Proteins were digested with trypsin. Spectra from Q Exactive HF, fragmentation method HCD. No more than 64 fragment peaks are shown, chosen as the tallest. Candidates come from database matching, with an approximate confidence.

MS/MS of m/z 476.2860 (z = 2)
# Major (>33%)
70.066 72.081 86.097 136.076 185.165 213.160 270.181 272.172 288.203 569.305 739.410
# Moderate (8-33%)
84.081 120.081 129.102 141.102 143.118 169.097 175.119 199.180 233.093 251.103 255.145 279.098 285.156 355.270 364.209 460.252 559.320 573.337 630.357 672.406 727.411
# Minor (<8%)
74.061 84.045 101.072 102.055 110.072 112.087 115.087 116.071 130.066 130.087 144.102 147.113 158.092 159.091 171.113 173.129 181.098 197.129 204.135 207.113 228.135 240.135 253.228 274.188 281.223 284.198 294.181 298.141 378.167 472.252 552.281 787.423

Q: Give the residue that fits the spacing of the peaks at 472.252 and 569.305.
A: Taking the difference yields 97.053, in agreement with proline (P), residue mass 97.053.

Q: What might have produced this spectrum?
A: VLGLPAEPR [confident]

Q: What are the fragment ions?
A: L/I immonium = 86.097, y5 = 569.305, a2 = 185.165, V immonium = 72.081, b3 = 270.181, y2 = 272.172, b2 = 213.160, P immonium = 70.066, y7 = 739.410, internal LG-28 = 143.118, y1 = 175.119, y5^2 = 285.156, internal PA = 169.097, internal PA-28 = 141.102, y2-17 = 255.145, E immonium = 102.055, y1-17 = 158.092, internal LG = 171.113, E-18 immonium = 84.045, R-17 immonium = 112.087, internal PAE = 298.141, internal LGL = 284.198, y5-17 = 552.281, y4 = 472.252
Another precursor seems to contribute: YDVIGDIR, charge 2, m/z 475.75; its peaks: b2 = 279.098, y2 = 288.203, b3 = 378.167, y4 = 460.252, y5 = 573.337, y6 = 672.406